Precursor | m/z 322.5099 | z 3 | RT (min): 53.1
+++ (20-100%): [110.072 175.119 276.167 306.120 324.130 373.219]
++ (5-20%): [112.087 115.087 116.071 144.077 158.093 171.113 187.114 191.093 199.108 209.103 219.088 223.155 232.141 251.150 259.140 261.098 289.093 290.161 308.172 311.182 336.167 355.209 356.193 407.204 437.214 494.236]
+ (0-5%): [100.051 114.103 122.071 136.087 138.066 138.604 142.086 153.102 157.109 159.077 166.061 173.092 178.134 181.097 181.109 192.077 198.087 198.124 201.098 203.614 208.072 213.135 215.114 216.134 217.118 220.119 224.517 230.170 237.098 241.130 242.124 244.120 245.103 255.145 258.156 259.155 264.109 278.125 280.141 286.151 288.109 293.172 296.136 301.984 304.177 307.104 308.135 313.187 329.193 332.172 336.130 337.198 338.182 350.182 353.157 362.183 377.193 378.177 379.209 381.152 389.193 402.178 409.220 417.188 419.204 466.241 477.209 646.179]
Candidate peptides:
- DAHLGVPTR	99%
Modified residues: none
Molecular formula: C41H68N14O13
Cleavages seen: 6 of 8
Protein: Nucleosomal histone kinase 1 (ball, Q7KRY6)
Protein positions: 235-243
Measured neutral mass: 964.508 Da
Annotated peaks: 175.12: y1; 276.17: y2; 373.22: y3; 187.11: y3++; 324.13: b3; 437.21: b4; 494.24: b5; 157.11: y1-H2O; 158.09: y1-NH3; 258.16: y2-H2O; 259.14: y2-NH3; 355.21: y3-H2O; 356.19: y3-NH3; 313.19: y6-NH3++; 306.12: b3-H2O; 419.20: b4-H2O; 159.08: a2; 296.14: a3; 409.22: a4; 466.24: a5; 171.11: internal LG; 181.10: internal PT-H2O; 181.11: internal AH-CO; 199.11: internal PT; 209.10: internal AH; 223.16: internal HL-CO; 251.15: internal HL; 308.17: internal HLG; 379.21: internal AHLG; 110.07: immonium H; 112.09: immonium R-NH3

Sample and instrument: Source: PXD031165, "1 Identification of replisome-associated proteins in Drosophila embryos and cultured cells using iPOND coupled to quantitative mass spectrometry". The sample comes from Drosophila melanogaster. The sample: material: whole embryos; time: 3-5 h after egg laying (post-MZT); extract: iPOND streptavidin pull-down of EdU-labelled nascent chromatin; multiplexed conditions: EdU pulse and thymidine chase replicates. The peptides result from digestion with trypsin. The spectra were recorded with HCD fragmentation.